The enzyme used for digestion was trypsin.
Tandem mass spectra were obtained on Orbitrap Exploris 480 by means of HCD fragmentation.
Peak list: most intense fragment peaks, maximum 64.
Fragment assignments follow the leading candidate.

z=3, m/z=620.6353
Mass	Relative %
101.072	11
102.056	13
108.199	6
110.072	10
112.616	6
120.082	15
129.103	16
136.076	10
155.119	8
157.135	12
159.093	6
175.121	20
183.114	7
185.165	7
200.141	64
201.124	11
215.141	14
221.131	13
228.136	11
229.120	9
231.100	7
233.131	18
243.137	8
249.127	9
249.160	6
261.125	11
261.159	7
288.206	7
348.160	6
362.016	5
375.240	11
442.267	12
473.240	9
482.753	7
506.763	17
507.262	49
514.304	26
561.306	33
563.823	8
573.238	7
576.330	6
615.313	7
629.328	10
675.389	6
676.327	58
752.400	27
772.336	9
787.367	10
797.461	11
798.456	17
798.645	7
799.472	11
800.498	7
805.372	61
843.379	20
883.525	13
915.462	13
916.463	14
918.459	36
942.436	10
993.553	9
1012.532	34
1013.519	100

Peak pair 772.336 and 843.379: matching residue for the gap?
The gap amounts to 71.043; the matching residue is alanine (A) at residue mass 71.037.

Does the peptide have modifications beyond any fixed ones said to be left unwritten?
No, there is none to report.

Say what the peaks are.
m/z 175.121: y1 +R
m/z 375.240: y3 +TV
m/z 561.306: y5 +GE
m/z 676.327: y6 +D
m/z 805.372: y7 +E
m/z 918.459: y8 +L
m/z 772.336: b7
m/z 843.379: b8 +A
m/z 942.436: b9 +V
m/z 787.367: y7-18
m/z 101.072: immonium Q
m/z 102.056: immonium E
m/z 159.093: immonium W

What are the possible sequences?
1) AAQGWEEAVLEDGETVR [99%]

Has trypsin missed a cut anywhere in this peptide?
None.

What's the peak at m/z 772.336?
You are looking at b7 at m/z 772.336, which corresponds to the first 7 residues (AAQGWEE), charge 1+.